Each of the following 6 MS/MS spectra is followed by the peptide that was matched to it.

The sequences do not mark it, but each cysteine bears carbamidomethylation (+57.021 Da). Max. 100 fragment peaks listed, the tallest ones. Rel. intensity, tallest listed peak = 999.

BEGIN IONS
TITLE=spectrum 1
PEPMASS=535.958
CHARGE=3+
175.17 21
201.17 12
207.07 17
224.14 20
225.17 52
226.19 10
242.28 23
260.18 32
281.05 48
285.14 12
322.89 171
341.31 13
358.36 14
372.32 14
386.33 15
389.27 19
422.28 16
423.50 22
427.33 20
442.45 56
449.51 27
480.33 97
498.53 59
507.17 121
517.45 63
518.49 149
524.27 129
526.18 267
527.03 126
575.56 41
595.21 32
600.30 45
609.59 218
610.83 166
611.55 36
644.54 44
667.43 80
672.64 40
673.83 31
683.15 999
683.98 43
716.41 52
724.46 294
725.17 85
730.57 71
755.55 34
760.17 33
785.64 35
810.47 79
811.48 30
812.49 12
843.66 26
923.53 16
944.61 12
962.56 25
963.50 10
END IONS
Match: (+26.02)-SKFEELSDSLIRR [90%]
Bond coverage: 6 of 12 | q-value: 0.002 | Observed mass: 1604.852 Da
Ion assignments:
175.17 → y1 +R
644.54 → y5
322.89 → y5^2
480.33 → y8^2 +LSD
609.59 → y10^2 +EE
683.15 → y11^2 +F
242.28 → b2 +(+26.02)-SK
518.49 → b4 +FE
962.56 → b8
716.41 → b12^2
427.33 → y3-NH3
225.17 → b2-NH3
963.50 → b8 13C

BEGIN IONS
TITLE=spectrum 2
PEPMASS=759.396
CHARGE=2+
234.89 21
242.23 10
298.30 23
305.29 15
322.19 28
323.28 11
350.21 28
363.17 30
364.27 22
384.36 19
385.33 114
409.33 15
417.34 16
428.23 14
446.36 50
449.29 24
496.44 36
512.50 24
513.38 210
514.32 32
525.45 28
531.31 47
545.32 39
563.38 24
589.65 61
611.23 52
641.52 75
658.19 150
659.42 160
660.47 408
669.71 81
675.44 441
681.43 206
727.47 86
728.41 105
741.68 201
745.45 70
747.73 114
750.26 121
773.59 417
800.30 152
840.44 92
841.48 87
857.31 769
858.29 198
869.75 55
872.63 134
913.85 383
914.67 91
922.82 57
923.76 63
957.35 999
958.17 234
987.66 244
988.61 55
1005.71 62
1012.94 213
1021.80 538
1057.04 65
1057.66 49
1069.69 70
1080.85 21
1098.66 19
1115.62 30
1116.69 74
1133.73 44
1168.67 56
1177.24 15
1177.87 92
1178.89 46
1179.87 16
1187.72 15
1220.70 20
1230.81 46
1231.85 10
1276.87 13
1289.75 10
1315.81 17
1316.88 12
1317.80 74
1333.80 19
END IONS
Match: SLSNEDVLFQSLR(+10.01) [99%]
Bond coverage: 10 of 12 | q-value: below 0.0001 | Observed mass: 1516.777 Da
Ion assignments:
298.30 → y2 +LR(+10.01)
385.33 → y3 +S
513.38 → y4 +Q
660.47 → y5 +F
773.59 → y6 +L
872.63 → y7 +V
987.66 → y8 +D
1230.81 → y10 +NE
1317.80 → y11 +S
659.42 → y11^2
531.31 → b5
745.45 → b7 +DV
1005.71 → b9 +LF
1133.73 → b10 +Q
1220.70 → b11 +S
1333.80 → b12 +L
496.44 → y4-NH3
1098.66 → y9-H2O
727.47 → b7-H2O
728.41 → b7-NH3
840.44 → b8-H2O
1115.62 → b10-H2O
750.26 → precursor-H2O^2
1231.85 → y10 13C

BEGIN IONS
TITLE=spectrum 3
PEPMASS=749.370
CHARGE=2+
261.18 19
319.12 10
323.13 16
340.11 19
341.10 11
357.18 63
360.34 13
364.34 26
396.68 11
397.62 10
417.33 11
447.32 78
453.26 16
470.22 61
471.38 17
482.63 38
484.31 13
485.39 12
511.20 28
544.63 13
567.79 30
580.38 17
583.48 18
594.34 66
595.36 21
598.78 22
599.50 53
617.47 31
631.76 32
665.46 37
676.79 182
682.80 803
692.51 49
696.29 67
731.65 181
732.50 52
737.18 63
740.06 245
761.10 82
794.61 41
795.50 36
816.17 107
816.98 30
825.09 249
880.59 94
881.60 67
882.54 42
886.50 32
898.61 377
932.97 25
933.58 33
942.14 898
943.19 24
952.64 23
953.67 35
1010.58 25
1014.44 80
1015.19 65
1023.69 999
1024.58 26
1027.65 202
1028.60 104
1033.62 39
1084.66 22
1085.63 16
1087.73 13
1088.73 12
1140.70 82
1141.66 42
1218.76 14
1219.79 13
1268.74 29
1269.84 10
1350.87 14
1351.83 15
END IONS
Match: NNQIFN(+0.98)TAFSVNK [85%]
Bond coverage: 8 of 12 | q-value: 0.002 | Observed mass: 1496.725 Da
Ion assignments:
261.18 → y2 +NK
447.32 → y4 +SV
594.34 → y5 +F
665.46 → y6 +A
1028.60 → y9 +FN(+0.98)T
692.51 → y12^2 +NQI
357.18 → b3 +NNQ
470.22 → b4 +I
617.47 → b5 +F
1010.58 → y9-H2O
453.26 → b4-NH3
886.50 → b8-H2O
1033.62 → b9-H2O
471.38 → b4 13C
595.36 → y5 13C

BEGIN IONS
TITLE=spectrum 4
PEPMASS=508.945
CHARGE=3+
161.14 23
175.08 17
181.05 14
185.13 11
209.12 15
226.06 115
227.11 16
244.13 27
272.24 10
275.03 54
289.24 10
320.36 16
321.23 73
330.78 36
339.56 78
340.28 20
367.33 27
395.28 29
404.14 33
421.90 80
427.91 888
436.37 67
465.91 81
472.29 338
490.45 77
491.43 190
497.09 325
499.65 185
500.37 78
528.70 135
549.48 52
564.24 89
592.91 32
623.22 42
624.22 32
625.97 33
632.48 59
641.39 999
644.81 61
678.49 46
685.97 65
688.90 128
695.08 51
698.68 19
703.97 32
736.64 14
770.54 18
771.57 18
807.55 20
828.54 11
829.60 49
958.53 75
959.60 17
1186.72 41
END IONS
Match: ENPQIK(+8.01)EEIDR(+10.01)K(+8.01) [99%]
Bond coverage: 10 of 11 | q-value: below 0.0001 | Observed mass: 1523.813 Da
Ion assignments:
321.23 → y2 +R(+10.01)K(+8.01)
161.14 → y2^2
436.37 → y3 +D
549.48 → y4 +I
678.49 → y5 +E
807.55 → y6 +E
472.29 → y7^2 +K(+8.01)
528.70 → y8^2 +I
592.91 → y9^2 +Q
641.39 → y10^2 +P
427.91 → y10^3
244.13 → b2 +EN
685.97 → b11^2
395.28 → y6-H2O^2
632.48 → y10-H2O^2
226.06 → b2-H2O
564.24 → b5-H2O
829.60 → b7-H2O
958.53 → b8-H2O
1186.72 → b10-H2O
959.60 → b8-H2O 13C

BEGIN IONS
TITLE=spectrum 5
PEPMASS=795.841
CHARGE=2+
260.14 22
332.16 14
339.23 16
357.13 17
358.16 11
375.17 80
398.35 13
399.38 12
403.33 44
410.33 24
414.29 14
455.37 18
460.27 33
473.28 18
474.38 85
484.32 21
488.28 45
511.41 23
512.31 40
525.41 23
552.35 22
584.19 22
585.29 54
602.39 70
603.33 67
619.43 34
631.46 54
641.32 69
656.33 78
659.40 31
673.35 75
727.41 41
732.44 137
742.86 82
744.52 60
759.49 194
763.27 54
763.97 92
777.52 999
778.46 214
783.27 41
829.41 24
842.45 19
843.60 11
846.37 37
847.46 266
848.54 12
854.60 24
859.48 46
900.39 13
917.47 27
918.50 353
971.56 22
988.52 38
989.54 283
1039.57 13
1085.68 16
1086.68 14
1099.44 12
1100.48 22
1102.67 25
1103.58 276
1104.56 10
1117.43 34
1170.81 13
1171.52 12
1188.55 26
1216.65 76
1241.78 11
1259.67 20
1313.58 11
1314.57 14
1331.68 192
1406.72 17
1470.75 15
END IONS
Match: MQDLNAADEEAAM(+15.99)R(+10.01) [99%]
Bond coverage: 11 of 13 | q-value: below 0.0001 | Observed mass: 1589.667 Da
Ion assignments:
403.33 → y3 +AM(+15.99)R(+10.01)
474.38 → y4 +A
732.44 → y6 +EE
847.46 → y7 +D
918.50 → y8 +A
989.54 → y9 +A
1103.58 → y10 +N
552.35 → y10^2
1216.65 → y11 +L
1331.68 → y12 +D
260.14 → b2 +MQ
375.17 → b3 +D
488.28 → b4 +L
602.39 → b5 +N
673.35 → b6 +A
744.52 → b7 +A
859.48 → b8 +D
988.52 → b9 +E
1117.43 → b10 +E
1188.55 → b11 +A
1259.67 → b12 +A
829.41 → y7-H2O
585.29 → b5-NH3
656.33 → b6-NH3
727.41 → b7-NH3
1100.48 → b10-NH3
848.54 → y7 13C
1104.56 → y10 13C

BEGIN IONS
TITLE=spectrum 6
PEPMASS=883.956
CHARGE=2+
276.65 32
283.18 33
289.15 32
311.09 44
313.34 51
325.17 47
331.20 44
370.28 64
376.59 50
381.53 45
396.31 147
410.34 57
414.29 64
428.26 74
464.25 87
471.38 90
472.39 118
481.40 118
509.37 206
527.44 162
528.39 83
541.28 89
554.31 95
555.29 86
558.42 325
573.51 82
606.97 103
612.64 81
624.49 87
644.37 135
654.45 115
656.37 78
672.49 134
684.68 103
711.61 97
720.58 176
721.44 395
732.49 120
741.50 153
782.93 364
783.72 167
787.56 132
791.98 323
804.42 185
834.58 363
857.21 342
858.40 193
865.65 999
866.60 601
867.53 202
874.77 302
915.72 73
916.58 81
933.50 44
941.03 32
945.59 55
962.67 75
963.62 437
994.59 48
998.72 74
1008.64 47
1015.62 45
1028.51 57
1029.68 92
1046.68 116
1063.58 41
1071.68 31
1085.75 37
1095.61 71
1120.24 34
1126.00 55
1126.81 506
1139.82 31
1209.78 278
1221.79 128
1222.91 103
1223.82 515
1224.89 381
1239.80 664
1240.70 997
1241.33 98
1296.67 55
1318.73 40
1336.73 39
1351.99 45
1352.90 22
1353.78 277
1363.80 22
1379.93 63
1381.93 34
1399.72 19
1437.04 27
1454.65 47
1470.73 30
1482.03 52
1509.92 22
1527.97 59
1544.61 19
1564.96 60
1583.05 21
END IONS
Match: ALTQLNYELYSTGGTK(+8.01) [99%]
Bond coverage: 12 of 15 | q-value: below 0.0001 | Observed mass: 1765.897 Da
Ion assignments:
313.34 → y3 +GTK(+8.01)
370.28 → y4 +G
471.38 → y5 +T
558.42 → y6 +S
721.44 → y7 +Y
834.58 → y8 +L
963.62 → y9 +E
1126.81 → y10 +Y
1240.70 → y11 +N
1353.78 → y12 +L
741.50 → y13^2 +Q
1583.05 → y14 +T
791.98 → y14^2
414.29 → b4
527.44 → b5 +L
804.42 → b7 +NY
933.50 → b8 +E
1046.68 → b9 +L
1209.78 → b10 +Y
1296.67 → b11 +S
945.59 → y9-H2O
1336.73 → y12-NH3
732.49 → y13-H2O^2
1564.96 → y14-H2O
396.31 → b4-H2O
509.37 → b5-H2O
624.49 → b6-NH3
787.56 → b7-NH3
916.58 → b8-NH3
1029.68 → b9-NH3
1379.93 → b12-H2O
874.77 → precursor-H2O^2

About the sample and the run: Sample source (organism): Staphylococcus aureus subsp. aureus str. Newman. The digesting enzyme was trypsin. The fragment scans are low resolution (about ±0.5 m/z).